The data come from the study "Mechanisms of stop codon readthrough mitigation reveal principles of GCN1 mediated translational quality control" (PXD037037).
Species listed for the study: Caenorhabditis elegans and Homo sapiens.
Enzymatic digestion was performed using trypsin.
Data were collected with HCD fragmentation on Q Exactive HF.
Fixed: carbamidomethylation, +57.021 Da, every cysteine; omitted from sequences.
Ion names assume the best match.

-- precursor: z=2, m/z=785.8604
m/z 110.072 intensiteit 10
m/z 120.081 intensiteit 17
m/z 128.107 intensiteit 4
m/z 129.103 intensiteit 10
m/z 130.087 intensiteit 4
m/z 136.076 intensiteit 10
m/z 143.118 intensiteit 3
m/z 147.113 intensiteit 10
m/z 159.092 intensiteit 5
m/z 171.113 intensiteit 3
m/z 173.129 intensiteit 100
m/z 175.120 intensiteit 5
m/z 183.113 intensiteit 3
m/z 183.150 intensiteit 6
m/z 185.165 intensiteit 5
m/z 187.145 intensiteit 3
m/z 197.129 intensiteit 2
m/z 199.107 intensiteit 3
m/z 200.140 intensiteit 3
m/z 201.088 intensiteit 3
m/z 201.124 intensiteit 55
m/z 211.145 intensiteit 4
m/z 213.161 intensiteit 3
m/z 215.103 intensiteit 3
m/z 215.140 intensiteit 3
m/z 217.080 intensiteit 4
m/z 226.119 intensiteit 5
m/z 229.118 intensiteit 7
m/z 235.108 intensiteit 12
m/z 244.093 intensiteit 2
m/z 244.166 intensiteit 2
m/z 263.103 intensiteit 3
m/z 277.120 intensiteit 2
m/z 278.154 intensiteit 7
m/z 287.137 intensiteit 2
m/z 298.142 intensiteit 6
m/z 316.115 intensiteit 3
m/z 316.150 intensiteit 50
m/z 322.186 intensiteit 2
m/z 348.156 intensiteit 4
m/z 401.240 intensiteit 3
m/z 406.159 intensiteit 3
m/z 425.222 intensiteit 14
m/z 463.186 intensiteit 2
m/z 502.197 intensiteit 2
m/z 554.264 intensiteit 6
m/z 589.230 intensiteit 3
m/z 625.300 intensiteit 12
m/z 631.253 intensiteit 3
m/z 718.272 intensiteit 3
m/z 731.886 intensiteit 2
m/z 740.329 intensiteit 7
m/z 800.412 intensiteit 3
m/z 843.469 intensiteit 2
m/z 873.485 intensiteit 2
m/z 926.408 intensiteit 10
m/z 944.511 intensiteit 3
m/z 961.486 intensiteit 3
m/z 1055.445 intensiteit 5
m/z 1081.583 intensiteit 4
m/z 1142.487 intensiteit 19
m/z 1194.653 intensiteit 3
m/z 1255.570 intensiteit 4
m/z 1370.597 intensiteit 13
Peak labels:
147.113 → y1 +K
278.154 → y2 +M
425.222 → y3 +F
554.264 → y4 +E
625.300 → y5 +A
740.329 → y6 +D
926.408 → y7 +W
1055.445 → y8 +E
1142.487 → y9 +S
1255.570 → y10 +I
1370.597 → y11 +D
201.124 → b2 +TV
316.150 → b3 +D
129.103 → y1-H2O
130.087 → y1-NH3
183.113 → b2-H2O
298.142 → b3-H2O
173.129 → a2
201.088 → AE internal
215.103 → VD internal
217.080 → SE internal
229.118 → DI internal
277.120 → EF internal
316.115 → DAE internal
348.156 → AEF internal
463.186 → DAEF internal
502.197 → EWDA internal
120.081 → immonium F
159.092 → immonium W
Best hit: TVDISEWDAEFMK [0.99]
Elemental formula: C70H103N15O24S | Calculated mass: 1569.7021 Da | Explained intensity: 75% | Backbone bonds with an ion: 11 of 12 | Protein's organism: Caenorhabditis elegans | Observed mass: 1569.706 Da | Order taken from the database: T1-V2